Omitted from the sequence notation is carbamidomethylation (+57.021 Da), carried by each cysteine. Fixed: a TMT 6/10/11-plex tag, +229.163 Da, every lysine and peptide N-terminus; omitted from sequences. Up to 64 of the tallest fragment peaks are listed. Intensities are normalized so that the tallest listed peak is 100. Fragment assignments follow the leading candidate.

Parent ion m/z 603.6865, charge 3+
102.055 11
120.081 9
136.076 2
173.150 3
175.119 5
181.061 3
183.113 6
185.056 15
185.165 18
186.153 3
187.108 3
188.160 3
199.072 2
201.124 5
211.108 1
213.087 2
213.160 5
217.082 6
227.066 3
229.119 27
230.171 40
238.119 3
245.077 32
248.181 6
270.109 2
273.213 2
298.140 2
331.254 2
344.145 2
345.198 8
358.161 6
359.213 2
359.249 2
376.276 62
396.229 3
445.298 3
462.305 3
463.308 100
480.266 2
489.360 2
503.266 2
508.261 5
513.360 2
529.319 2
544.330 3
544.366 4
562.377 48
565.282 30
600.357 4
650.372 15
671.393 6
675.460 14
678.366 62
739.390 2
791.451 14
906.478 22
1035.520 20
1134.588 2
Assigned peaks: y2 (463.308), y1 (376.276), b4 (678.366), y3 (562.377), cleaved tag (230.171), int. DE (245.077), b3 (565.282), int. ID (229.119), b6 (906.478), b7 (1035.520), int. VL-CO (185.165), a4 (650.372), y4 (675.460), b5 (791.451), imm. E (102.055), b1 (345.198), int. DE-CO (217.082), int. IDE (358.161), int. ID-CO (201.124), b2 (508.261), int. VL (213.160), y3-H2O (544.366), int. DE-H2O (227.066), y2-H2O (445.298), int. VS (187.108), imm. Y (136.076), a2 (480.266), y1-NH3 (359.249), int. DEV (344.145), b8 (1134.588)
Peptide: DYGIIDEVLVSK
Certainty: almost certain
Next best: none in contention
Modified residues: only the fixed ones | Chemical formula: C77[13C]8H139N15[15N]2O25 | Calculated monoisotopic mass: 1808.0337 Da | Share of listed intensity explained: 85% | Bond coverage: 11 of 11 | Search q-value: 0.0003 | Stretches of unproven order: none

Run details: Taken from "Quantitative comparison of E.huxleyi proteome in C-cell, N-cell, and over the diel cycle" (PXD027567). In terms of species, the sample is from Emiliania huxleyi. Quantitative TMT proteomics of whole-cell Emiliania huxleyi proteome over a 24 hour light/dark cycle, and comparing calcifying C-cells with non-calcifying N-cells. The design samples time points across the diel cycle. The digest was prepared with trypsin. Instrument: Q Exactive HF; fragmentation: HCD.